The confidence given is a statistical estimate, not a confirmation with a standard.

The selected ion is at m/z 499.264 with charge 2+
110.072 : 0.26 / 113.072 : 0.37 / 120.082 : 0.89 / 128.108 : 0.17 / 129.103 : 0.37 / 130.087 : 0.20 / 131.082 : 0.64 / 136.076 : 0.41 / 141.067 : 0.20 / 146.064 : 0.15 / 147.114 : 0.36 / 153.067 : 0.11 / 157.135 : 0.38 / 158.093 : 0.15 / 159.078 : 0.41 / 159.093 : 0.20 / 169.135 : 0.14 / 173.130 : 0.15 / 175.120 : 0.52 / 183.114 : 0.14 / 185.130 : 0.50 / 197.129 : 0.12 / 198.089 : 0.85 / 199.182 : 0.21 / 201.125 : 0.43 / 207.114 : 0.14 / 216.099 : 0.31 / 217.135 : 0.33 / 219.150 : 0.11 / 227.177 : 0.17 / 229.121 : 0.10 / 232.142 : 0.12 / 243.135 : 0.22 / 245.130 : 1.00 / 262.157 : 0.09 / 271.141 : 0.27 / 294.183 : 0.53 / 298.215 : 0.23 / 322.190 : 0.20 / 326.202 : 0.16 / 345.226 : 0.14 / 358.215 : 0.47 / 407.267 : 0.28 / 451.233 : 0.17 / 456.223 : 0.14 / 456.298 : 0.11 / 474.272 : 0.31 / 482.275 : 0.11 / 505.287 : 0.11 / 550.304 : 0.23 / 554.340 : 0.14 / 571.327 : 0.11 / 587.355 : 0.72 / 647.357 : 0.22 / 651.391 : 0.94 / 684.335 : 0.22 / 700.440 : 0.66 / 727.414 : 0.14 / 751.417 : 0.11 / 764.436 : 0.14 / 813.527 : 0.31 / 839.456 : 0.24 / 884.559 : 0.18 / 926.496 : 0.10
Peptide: ASGMPFIFK, probability 99%
Calculated mass: 996.5103 Da; Explained intensity: 39%; Bond coverage: 8 of 8; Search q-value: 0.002; Observed mass: 996.513 Da
Peak labels: F immonium 120.082, y_1-H2O 129.103, y_1-NH3 130.087, a_2 131.082, b_2-H2O 141.067, y_1 147.114, b_2 159.078, b_3-H2O 198.089, b_3 216.099, y_2 294.183, y_5^2+ 326.202, int PFI 358.215, y_3 407.267, int PFIF 505.287, y_4 554.340, y_5 651.391, y_7 839.456, y_8 926.496

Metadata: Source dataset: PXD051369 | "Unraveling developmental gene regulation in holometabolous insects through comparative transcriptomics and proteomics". The sample originates from Bombyx mori. Experimental condition: material: whole animal; time: egg, freshly laid (white); stage: egg. Enzyme: trypsin. Run on Orbitrap Exploris 480, fragmented with HCD.